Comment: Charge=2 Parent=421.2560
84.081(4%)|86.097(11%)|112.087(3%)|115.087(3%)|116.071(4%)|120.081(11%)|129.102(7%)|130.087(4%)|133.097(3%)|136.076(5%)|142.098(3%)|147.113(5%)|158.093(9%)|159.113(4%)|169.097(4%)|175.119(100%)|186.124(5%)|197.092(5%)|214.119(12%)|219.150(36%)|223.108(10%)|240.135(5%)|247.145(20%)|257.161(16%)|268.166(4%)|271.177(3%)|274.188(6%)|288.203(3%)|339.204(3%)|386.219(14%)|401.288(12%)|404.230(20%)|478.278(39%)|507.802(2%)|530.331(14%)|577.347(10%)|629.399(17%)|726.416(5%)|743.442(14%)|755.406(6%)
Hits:
  [+42.0106]-LGN[+0.9840]LLIR: 90%
PTMs: acetylation on the N-terminus and deamidation on N3 | Formula: C38H68N10O11 | Theoretical neutral mass: 840.5069 Da | Mass error: -11.2 ppm | Bonds covered: 4 of 6 | Neutral mass: 840.497 Da
Peak annotations: 175.119: y1 | 288.203: y2 | 401.288: y3 | 629.399: y5 | 158.093: y1-NH3 | 271.177: y2-NH3 | 86.097: L/I immonium | 112.087: R-NH3 immonium

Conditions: Source species: Borreliella burgdorferi. Sample conditions: run type: fraction series; strain: B31-5A4; extract: total proteome, high pH reversed-phase fractionation; fraction: fraction 1.